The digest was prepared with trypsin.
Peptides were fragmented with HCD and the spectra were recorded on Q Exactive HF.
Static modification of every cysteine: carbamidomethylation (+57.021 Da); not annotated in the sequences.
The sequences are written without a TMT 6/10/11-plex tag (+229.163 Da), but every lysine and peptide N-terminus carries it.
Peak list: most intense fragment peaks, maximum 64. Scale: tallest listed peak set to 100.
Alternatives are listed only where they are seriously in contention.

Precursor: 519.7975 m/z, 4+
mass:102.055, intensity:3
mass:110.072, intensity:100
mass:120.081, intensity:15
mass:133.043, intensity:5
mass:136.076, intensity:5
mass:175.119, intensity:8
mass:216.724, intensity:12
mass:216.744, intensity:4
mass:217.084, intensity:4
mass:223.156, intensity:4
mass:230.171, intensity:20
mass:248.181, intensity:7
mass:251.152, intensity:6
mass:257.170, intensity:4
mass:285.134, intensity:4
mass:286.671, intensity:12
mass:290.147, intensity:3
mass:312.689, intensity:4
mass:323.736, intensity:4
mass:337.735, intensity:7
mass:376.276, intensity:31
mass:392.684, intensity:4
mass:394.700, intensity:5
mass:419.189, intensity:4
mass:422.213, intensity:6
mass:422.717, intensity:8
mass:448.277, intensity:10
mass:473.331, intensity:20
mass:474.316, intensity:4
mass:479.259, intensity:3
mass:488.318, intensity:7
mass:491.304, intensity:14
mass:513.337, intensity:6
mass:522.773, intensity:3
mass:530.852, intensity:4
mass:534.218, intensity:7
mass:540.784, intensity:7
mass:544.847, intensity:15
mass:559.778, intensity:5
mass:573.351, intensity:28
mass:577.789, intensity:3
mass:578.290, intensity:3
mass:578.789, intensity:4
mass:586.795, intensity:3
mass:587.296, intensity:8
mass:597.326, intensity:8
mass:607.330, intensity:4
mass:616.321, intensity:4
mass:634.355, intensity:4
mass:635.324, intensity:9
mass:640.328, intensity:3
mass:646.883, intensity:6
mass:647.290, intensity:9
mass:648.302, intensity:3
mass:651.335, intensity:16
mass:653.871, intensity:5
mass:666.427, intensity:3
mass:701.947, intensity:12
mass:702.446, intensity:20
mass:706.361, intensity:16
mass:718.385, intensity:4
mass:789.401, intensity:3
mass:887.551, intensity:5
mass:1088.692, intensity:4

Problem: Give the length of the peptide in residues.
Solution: Its length is 13 residues.

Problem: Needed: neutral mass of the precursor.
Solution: Neutral mass = 4 × (m/z − 1.00728) = 2075.161 Da.

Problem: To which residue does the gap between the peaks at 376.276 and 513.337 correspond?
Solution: The distance between the peaks is 137.061, which fits the residue mass of histidine (H), 137.059.

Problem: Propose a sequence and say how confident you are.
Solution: RADHLEELLEQHK
Posterior probability: 99%
Other candidates: none close

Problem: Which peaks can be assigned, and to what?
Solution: immonium E 102.06, immonium H 110.07, intact tag 230.17, y2^2 257.17, b3^2 286.67, y3-17^2 312.69, y1 376.28, b10^3 479.26, y2 513.34, b7^2 540.78, b8^2 597.33, b9^2 653.87, b10^2 718.39

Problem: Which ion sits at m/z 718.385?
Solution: m/z 718.385 is due to b10^2, that is, the first 10 residues (RADHLEELLE), charge 2+.

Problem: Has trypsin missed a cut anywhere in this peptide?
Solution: 1, located after R1.